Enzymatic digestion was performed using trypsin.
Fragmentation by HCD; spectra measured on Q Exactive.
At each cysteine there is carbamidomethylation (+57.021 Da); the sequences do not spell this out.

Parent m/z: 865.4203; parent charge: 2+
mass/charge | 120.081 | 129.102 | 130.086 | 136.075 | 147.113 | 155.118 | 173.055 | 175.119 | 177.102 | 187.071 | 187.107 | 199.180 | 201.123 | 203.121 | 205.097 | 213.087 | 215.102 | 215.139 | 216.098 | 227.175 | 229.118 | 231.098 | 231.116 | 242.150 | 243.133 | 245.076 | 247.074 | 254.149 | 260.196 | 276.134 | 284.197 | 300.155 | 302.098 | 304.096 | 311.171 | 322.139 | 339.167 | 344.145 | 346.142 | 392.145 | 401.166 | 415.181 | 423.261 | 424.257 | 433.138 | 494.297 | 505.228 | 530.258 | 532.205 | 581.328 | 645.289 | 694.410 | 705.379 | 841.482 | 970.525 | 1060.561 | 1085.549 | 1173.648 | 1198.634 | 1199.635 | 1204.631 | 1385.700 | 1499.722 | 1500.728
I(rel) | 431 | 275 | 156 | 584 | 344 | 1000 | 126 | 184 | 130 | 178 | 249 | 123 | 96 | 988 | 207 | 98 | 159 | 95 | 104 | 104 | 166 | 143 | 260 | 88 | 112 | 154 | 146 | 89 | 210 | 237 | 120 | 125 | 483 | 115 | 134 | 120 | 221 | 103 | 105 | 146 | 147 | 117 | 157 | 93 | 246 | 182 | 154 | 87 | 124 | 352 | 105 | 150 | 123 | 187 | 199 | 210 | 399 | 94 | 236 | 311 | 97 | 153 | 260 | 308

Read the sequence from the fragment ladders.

The precursor at m/z 865.4203, charge 2+, has a neutral mass of 1728.826 Da.

Starting from water plus a proton (19.018), the y series reads from the C-terminus:
y1 147.113: +128.095 = K
y2 260.196: +113.083 = L/I
y3 423.261: +163.065 = Y
y4 494.297: +71.036 = A
y5 581.328: +87.031 = S
y6 694.410: +113.082 = L/I
y7 841.482: +147.072 = F
y8 970.525: +129.043 = E
y9 1085.549: +115.024 = D
y10 1198.634: +113.085 = L/I
y? 1499.722: +301.088 = possibly D + W (order not shown)
Step from the last y ion to MH+: 230.11 = possibly M + V (order not shown)

From the N-terminus, the b series, with one proton (1.007) as its origin:
b2 231.116: +230.109 = possibly E + T, or M + V (order not shown)
b3 346.142: +115.026 = D
b? 532.205: +186.063 = possibly W, or A + D, or E + G (order not shown)
b? 645.289: +113.084 = L/I

So far the sequence reads [230.109 Da]D[186.063 Da]LDEFLSAYLK, with masses in place of the unread parts. L = Leu or Ile.

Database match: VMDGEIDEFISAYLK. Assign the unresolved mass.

230.109 = VM (calculated 230.109)
186.063 = GE (calculated 186.064)
Peptide mass: 1728.828 Da (calculated).

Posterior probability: 0.99
Peak annotations:
203.121: a2
136.075: Imm-Y
302.098: internal DGE
120.081: Imm-F
1085.549: y9
581.328: y5
147.113: y1
1199.635: y10 iso1
1500.728: y13 iso1
129.102: y1-H2O
231.116: b2
1499.722: y13
433.138: internal MDGE
1198.634: y10
260.196: y2
970.525: y8
841.482: y7
494.297: y4
187.071: internal GE
229.118: internal ID
423.261: y3
130.086: y1-NH3
505.228: internal IDEF
245.076: internal DE
694.410: y6
247.074: internal MD
392.145: internal DEF
173.055: internal DG
300.155: internal GEI
532.205: b5
322.139: internal SAY
415.181: internal DGEI
304.096: internal MDG
243.133: internal EI
645.289: b6
346.142: b3
201.123: internal IS
215.139: internal EI-CO